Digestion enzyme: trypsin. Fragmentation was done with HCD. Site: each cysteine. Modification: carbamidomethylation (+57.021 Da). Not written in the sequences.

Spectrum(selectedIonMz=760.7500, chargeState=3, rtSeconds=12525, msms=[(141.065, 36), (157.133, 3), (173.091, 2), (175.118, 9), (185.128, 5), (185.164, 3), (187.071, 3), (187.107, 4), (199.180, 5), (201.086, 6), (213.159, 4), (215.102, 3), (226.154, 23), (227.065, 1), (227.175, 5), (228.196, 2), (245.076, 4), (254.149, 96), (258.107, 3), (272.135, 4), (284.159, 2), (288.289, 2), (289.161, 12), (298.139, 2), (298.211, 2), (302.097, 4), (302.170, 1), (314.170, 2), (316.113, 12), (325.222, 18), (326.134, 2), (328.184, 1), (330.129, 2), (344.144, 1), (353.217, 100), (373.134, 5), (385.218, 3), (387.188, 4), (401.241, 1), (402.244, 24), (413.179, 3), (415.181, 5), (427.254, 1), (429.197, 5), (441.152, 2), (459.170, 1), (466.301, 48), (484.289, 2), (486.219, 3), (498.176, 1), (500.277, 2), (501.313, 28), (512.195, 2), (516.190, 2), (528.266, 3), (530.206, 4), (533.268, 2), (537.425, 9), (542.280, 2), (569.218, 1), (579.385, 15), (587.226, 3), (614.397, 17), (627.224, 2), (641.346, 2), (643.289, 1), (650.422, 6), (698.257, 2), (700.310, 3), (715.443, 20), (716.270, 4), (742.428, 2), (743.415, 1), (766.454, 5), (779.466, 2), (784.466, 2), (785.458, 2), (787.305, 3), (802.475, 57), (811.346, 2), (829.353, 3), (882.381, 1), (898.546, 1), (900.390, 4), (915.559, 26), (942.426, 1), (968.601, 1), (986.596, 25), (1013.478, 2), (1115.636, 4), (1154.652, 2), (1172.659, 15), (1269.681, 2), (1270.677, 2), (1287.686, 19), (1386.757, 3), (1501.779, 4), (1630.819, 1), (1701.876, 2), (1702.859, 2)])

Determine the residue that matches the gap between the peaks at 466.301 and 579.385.
The gap amounts to 113.084; the matching residue is leucine or isoleucine (L/I) at residue mass 113.084.

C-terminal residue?
Arginine (R)

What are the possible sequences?
[Carbamyl]-PLVIIAEDVDGEALSTLVLNR (confidence 0.99)

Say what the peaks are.
141.065 -> b1; 157.133 -> internal IA-CO; 173.091 -> internal AE-CO; 175.118 -> y1; 185.128 -> internal IA; 185.164 -> internal LV-CO; 187.071 -> internal GE; 187.107 -> internal DV-CO; 199.180 -> internal II-CO; 201.086 -> internal AE; 213.159 -> internal LV; 215.102 -> internal DV; 226.154 -> a2; 227.065 -> internal ED-H2O; 227.175 -> internal II; 245.076 -> internal ED; 254.149 -> b2; 258.107 -> internal GEA; 272.135 -> y2-NH3; 284.159 -> internal LST-H2O; 289.161 -> y2; 298.211 -> internal IIA; 302.097 -> internal DGE; 302.170 -> internal LST; 314.170 -> internal IAE; 316.113 -> internal AED; 325.222 -> a3; 326.134 -> internal EDV-H2O; 330.129 -> internal DVD; 344.144 -> internal EDV; 353.217 -> b3; 373.134 -> internal DGEA; 385.218 -> y3-NH3; 401.241 -> internal STLV; 402.244 -> y3; 415.181 -> internal AEDV; 427.254 -> internal IIAE; 429.197 -> internal IAED; 459.170 -> internal EDVD; 466.301 -> b4; 484.289 -> y4-NH3; 501.313 -> y4; 579.385 -> b5; 614.397 -> y5; 650.422 -> b6; 715.443 -> y6; 779.466 -> b7; 784.466 -> y7-H2O; 802.475 -> y7; 915.559 -> y8; 986.596 -> y9; 1115.636 -> y10; 1154.652 -> y11-H2O; 1172.659 -> y11; 1269.681 -> y12-H2O; 1270.677 -> y12-H2O iso1; 1287.686 -> y12; 1386.757 -> y13; 1501.779 -> y14; 1630.819 -> y15

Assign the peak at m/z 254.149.
Peak m/z 254.149 -> b2: the first 2 residues (PL), charge 1+.

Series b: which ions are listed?
b1, b2, b3, b4, b5, b6 and b7.

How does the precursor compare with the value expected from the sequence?
The m/z should be 760.7530 in theory, so the error is -4.0 ppm.

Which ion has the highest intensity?
At m/z 353.217 the ion is b3, which denotes the first 3 residues (PLV), charge 1+.